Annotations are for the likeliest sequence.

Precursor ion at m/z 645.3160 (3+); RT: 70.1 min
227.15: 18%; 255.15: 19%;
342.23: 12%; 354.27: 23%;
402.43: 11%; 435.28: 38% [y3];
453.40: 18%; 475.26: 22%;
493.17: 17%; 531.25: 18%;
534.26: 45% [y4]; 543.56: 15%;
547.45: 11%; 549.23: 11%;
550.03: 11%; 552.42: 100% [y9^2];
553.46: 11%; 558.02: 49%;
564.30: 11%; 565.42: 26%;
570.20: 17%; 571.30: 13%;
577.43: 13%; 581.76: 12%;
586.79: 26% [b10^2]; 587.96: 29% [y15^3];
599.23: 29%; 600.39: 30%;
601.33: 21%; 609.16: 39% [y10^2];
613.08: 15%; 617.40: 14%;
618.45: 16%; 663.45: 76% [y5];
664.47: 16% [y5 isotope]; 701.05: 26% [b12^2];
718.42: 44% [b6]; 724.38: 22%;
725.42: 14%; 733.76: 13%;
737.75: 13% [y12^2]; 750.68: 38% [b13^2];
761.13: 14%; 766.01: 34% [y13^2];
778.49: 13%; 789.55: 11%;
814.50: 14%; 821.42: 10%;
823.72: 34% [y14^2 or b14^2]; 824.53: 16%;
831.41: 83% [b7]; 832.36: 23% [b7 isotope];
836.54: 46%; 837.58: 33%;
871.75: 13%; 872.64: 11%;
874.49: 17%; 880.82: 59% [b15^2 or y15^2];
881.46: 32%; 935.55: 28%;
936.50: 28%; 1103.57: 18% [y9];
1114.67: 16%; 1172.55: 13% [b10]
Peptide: [Acetyl]-MDDGTRIPEDVEVFLR
Certainty: 0.99
Modified residues: acetylation on the N-terminus; Chemical formula: C83H132N22O29S; Mass error: +0.5 ppm; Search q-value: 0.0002; Species: Trypanosoma cruzi; Measured neutral mass: 1932.926 Da

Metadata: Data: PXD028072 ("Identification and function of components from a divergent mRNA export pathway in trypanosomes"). Sample origin: Trypanosoma cruzi Dm28c. Sample conditions: strain: Dm28c; genotype: wild type. Proteins were proteolysed with trypsin. The spectra were recorded on LTQ Orbitrap XL ETD. The fragment scans are low resolution (about ±0.5 m/z).